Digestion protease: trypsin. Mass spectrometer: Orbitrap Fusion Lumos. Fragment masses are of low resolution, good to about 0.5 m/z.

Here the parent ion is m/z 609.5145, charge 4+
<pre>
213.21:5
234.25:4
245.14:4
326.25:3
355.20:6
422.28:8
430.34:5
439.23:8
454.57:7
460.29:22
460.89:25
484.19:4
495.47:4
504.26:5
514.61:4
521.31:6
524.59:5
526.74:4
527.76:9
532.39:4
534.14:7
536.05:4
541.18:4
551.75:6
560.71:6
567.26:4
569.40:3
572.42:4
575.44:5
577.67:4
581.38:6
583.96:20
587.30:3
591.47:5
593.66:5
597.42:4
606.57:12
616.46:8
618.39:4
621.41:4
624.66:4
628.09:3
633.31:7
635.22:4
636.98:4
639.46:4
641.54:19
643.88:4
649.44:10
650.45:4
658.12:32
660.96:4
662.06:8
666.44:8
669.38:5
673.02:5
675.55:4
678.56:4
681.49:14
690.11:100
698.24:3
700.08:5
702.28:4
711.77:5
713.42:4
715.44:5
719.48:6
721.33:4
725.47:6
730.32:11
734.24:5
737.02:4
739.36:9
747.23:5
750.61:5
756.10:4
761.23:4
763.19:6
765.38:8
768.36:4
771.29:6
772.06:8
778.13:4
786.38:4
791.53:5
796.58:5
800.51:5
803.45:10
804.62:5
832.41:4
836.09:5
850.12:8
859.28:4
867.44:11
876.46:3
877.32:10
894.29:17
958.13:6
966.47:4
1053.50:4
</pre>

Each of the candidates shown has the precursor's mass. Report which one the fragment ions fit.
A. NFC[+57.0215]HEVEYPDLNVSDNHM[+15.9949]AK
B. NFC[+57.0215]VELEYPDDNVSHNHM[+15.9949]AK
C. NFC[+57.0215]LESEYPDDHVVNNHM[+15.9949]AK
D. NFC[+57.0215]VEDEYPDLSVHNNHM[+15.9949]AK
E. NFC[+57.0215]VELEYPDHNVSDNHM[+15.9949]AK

The answer is D, NFC[+57.0215]VEDEYPDLSVHNNHM[+15.9949]AK. b and y ions matched to peaks: 6 for A, 10 for B, 8 for C, 21 for D and 9 for E.

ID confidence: 99%
Peak labels: 422.28 b3, 460.29 y12 3+, 521.31 b4, 583.96 y10 2+, 616.46 y5, 641.54 y11 2+, 690.11 y12 2+, 730.32 y6, 765.38 b6, 867.44 y7, 877.32 b7-NH3, 894.29 b7, 966.47 y8, 1053.50 y9